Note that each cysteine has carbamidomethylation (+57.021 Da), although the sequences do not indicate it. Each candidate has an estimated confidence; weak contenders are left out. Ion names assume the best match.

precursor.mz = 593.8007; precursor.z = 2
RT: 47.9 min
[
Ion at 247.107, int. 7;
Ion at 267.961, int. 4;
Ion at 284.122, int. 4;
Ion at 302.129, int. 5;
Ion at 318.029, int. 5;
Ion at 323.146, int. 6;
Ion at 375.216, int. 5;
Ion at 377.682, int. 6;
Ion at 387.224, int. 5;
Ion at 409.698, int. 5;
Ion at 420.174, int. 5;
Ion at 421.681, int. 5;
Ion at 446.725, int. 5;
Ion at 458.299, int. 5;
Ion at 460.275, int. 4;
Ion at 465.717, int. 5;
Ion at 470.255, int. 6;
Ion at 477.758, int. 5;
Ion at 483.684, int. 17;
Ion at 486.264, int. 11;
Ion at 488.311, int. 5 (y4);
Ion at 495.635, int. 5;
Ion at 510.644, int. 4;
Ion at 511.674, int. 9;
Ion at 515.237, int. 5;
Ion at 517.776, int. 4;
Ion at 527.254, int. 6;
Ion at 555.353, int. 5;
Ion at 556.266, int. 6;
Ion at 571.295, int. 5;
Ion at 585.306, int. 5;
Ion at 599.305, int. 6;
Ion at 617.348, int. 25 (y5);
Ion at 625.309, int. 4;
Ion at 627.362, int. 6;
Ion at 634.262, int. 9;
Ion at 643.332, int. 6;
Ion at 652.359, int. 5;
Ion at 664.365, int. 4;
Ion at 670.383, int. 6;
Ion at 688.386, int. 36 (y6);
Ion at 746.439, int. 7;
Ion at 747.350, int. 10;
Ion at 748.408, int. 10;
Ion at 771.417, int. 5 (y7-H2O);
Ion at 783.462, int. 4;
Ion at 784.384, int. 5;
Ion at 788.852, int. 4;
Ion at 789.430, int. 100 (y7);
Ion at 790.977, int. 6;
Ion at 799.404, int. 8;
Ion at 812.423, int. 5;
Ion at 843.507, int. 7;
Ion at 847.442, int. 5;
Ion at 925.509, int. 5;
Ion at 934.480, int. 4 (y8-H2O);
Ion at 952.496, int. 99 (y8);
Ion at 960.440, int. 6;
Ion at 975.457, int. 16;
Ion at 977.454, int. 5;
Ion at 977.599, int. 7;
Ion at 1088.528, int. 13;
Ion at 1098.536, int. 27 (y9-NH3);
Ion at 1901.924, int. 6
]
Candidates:
* AYYTAELLDK (0.99)
Explained intensity: 46% | Bond coverage: 5 of 9 | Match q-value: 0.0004

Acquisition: The enzyme used for digestion was trypsin. Instrument = timsTOF Pro.